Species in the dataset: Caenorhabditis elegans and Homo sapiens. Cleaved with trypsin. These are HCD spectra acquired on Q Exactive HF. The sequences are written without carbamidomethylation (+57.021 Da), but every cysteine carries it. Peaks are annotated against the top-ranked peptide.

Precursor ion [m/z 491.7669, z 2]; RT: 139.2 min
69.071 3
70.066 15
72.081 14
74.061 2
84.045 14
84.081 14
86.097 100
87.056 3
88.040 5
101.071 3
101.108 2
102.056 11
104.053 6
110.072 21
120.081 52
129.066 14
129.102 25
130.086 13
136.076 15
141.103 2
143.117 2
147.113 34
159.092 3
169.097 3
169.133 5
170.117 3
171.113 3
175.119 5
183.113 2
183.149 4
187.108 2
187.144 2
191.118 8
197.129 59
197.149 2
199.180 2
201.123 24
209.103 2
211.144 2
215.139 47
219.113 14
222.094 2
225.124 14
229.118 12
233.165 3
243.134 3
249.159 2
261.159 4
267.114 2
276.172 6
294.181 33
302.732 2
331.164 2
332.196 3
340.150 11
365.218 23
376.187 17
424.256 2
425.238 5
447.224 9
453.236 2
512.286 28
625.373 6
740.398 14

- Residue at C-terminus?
  K, lysine.

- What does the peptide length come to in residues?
  The peptide has 8 residues.

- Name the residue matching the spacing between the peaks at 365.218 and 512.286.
  The spacing comes out at 147.068. That corresponds to phenylalanine (F), residue mass 147.068.

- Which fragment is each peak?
  y1 +K (147.113), y2 +F (294.181), y3 +A (365.218), y4 +F (512.286), y5 +I (625.373), y6 +D (740.398), b2 +EI (243.134), y1-H2O (129.102), y1-NH3 (130.086), y2-H2O (276.172), b2-H2O (225.124), b3-H2O (340.150), b4-H2O (453.236), a1 (102.056), a2 (215.139), internal FA-CO (191.118), internal ID-CO (201.123), internal FA (219.113), internal ID (229.118), internal IF-CO (233.165), internal IF (261.159), internal IFA (332.196), internal DIF (376.187), internal DIFA (447.224), imm(E-H2O) (84.045), imm(K-NH3) (84.081), imm(L/I) (86.097), imm(D) (88.040), imm(K) (101.108), imm(F) (120.081)

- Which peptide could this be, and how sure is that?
  EIDIFAFK
Est. probability: 99%
Other possibilities: -

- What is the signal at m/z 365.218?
  At m/z 365.218 the ion is y3, which denotes the last 3 residues (AFK), charge 1+.

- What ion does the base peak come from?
  Peak at m/z 86.097, assigned imm(L/I): the immonium ion of leucine or isoleucine.

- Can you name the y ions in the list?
  y1, y2, y3, y4, y5 and y6.

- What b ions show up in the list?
  b2.